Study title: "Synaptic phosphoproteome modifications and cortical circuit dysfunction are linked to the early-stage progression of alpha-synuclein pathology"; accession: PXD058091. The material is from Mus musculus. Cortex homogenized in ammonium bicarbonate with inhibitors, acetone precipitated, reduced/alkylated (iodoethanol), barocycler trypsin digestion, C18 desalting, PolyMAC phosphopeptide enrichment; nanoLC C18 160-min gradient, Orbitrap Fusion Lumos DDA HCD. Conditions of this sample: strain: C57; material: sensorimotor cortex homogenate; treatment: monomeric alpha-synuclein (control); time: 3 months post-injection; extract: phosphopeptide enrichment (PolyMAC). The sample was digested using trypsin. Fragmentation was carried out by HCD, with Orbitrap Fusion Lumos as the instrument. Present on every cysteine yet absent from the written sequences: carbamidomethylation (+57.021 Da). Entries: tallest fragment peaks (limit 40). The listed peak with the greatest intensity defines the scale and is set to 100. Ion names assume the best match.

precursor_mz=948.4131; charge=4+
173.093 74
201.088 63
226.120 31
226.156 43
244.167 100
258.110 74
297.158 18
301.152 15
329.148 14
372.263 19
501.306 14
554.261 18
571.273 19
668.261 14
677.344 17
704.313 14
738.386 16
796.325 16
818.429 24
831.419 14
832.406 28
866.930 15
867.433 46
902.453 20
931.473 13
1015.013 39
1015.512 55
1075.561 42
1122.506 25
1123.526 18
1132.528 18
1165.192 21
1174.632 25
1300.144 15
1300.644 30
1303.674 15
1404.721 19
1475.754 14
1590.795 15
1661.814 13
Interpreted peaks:
- 173.093: a2
- 201.088: b2
- 226.120: internal-PQ
- 226.156: y2-18
- 244.167: y2
- 258.110: b3
- 297.158: internal-PQA
- 301.152: a4
- 329.148: b4
- 372.263: y3
- 501.306: y4
- 554.261: internal-PQAAAD
- 571.273: internal-PKESE
- 738.386: y13^2
- 818.429: y7
- 831.419: y15^2
- 866.930: y16^2
- 902.453: y17^2
- 1015.013: y19^2
- 1015.512: y19^2 M+1
- 1075.561: y9
- 1174.632: y10
- 1300.144: y24^2
- 1300.644: y24^2 M+1
- 1303.674: y11
- 1404.721: y12
- 1475.754: y13
- 1590.795: y14
- 1661.814: y15
Rank 1: AEGAGT(+79.97)EEEGT(+79.97)PKESEPQAAADATEVKESTEEKPK (medium, 65%) or AEGAGTEEEGT(+79.97)PKES(+79.97)EPQAAADATEVKESTEEKPK (very low, 30%) or AEGAGT(+79.97)EEEGTPKES(+79.97)EPQAAADATEVKESTEEKPK (very low, 5%)
These differ only in where the modification sits.
Protein: Brain acid soluble protein 1 (Basp1, Q91XV3)
Protein positions: 26-60
Organism: Mus musculus
Observed mass: 3789.623 Da